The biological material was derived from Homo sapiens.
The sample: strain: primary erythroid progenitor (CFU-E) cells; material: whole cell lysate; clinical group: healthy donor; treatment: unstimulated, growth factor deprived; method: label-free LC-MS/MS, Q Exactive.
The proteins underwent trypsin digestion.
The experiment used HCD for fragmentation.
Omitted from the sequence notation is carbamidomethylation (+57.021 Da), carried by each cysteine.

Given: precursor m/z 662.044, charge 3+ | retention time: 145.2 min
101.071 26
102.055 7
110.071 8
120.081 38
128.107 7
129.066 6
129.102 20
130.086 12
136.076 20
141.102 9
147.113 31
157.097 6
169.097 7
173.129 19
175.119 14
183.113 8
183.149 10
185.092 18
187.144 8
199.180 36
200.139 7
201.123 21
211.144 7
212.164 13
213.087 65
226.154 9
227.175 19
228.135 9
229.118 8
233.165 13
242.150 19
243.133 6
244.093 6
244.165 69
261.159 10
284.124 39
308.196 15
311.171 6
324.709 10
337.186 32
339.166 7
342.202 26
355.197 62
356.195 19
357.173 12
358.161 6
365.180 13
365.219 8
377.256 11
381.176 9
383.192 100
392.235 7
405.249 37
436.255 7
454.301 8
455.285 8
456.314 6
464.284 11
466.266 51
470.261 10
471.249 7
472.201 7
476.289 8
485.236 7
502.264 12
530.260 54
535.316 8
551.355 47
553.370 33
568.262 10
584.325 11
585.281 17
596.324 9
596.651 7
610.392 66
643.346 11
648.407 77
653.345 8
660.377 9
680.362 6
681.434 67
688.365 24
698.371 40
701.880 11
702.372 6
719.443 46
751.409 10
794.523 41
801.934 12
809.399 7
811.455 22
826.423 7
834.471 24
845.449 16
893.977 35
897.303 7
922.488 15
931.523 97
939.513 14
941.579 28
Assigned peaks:
ion	m/z
imm. Q	101.071
imm. E	102.055
y(1)-H2O	129.102
y(1)-NH3	130.086
y(1)	147.113
a(2)	199.180
y(2)-H2O	226.154
b(2)	227.175
y(2)	244.165
int(PDA)	284.124
int(PPI)	308.196
y(6) 2+	324.709
int(LEN-H2O)	339.166
b(3)	342.202
int(NIQ)	356.195
int(LEN)	357.173
int(DLE)	358.161
int(PDAP)	381.176
int(PPPI)	405.249
y(4)	454.301
b(4)	455.285
y(9) 2+	466.266
int(LENI)	470.261
int(DLEN)	472.201
int(ENIQ)	485.236
y(5)	551.355
b(5)	584.325
y(6)	648.407
b(6)-H2O	680.362
b(6)	698.371
y(7)	719.443
b(7)	811.455
y(8)	834.471
b(8)-NH3	922.488
y(9)	931.523
b(8)	939.513
Top candidate: LLDLENIQIPDAPPPIPK as its M+1 isotope (fairly confident)
Elemental formula: C92H151N21O27; Theoretical neutral mass: 1982.1088 Da; Share of listed intensity explained: 44%; Protein: Engulfment and cell motility protein 1 (ELMO1, Q92556); Protein's organism: Homo sapiens; Precursor neutral mass: 1983.110 Da (M+1 peak); Stretches of unproven order: P15-I16